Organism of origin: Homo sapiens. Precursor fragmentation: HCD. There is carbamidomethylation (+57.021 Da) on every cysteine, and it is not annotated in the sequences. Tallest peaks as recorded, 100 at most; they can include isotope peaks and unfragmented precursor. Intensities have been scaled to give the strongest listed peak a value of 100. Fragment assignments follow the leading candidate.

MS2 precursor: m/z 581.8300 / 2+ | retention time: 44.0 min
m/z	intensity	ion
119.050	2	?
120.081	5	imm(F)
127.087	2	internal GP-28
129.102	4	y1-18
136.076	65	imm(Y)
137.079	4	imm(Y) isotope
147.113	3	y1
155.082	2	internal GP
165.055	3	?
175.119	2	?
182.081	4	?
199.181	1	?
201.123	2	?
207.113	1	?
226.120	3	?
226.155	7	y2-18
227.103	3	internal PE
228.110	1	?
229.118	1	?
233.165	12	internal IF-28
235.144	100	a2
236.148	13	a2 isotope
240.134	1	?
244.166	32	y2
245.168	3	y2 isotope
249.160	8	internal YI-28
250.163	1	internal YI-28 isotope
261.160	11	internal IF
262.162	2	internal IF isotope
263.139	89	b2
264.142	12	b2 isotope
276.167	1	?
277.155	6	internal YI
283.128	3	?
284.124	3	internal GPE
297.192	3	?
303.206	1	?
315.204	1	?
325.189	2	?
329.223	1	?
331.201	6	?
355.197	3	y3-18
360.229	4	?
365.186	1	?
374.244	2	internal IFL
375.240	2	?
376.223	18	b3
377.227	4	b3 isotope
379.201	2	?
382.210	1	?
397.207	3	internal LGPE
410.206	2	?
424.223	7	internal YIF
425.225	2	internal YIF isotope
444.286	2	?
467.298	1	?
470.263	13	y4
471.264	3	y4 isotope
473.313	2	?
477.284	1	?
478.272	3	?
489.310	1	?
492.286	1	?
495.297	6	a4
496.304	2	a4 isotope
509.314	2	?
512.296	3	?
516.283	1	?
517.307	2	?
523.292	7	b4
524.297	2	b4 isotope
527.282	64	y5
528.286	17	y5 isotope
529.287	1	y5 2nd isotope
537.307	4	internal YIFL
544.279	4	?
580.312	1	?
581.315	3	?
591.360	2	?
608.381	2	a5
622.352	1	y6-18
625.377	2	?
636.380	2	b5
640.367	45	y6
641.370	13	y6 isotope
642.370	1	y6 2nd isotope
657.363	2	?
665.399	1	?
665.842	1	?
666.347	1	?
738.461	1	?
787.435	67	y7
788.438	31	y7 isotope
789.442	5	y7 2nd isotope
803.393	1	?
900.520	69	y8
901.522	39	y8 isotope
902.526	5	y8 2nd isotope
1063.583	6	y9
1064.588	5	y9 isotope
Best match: VYIFLGPEPK
How sure: near certain
Intensity explained: 90% | Cleavages seen: 8 of 9 | Organism: Homo sapiens | Observed mass: 1161.645 Da | Order taken from the database: P7-E8